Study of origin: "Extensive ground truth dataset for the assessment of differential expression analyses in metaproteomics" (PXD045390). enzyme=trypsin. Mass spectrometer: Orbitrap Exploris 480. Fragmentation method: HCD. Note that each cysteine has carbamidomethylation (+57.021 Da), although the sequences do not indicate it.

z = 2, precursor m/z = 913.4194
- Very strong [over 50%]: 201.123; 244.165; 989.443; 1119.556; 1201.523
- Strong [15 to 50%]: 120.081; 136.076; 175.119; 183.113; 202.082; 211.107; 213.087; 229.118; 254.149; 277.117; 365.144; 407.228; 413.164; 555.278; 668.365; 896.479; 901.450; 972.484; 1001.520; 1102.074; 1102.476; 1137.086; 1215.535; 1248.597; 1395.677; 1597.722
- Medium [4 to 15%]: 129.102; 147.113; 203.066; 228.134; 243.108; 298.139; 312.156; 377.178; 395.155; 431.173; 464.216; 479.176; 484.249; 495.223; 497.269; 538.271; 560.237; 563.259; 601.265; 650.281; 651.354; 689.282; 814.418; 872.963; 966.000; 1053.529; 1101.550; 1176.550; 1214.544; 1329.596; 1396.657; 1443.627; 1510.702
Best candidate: EVSDFEFASYLMYPK
Estimated confidence: almost certain, 99%
PTMs: none | Molecular formula: C86H120N16O26S | Precursor mass error: -2.1 ppm | Bonds covered: 13 of 14 | Measured neutral mass: 1824.824 Da
Fragment annotation:
immonium F: 120.08
y_1-H2O: 129.10
immonium Y: 136.08
y_1: 147.11
a_2: 201.12
SD internal: 203.07
b_2-H2O: 211.11
b_2: 229.12
y_2: 244.17
FE internal: 277.12
b_3-H2O: 298.14
y_3: 407.23
b_4-H2O: 413.16
b_4: 431.17
SDFE internal: 479.18
FEFA internal: 495.22
y_4: 538.27
b_5-H2O: 560.24
y_5: 651.35
b_6-H2O: 689.28
y_6: 814.42
y_7: 901.45
y_8: 972.48
y_9-H2O: 1101.55
y_9: 1119.56
y_10: 1248.60
y_11: 1395.68
y_12: 1510.70
y_13: 1597.72
Another precursor seems to contribute: EVPDVATAIVEAVNQPDPNQSWSDR (3+, m/z 913.11): y_1 175.12, y_3 377.18, y_4 563.26, y_8 989.44, y_10 1201.52, y_12 1443.63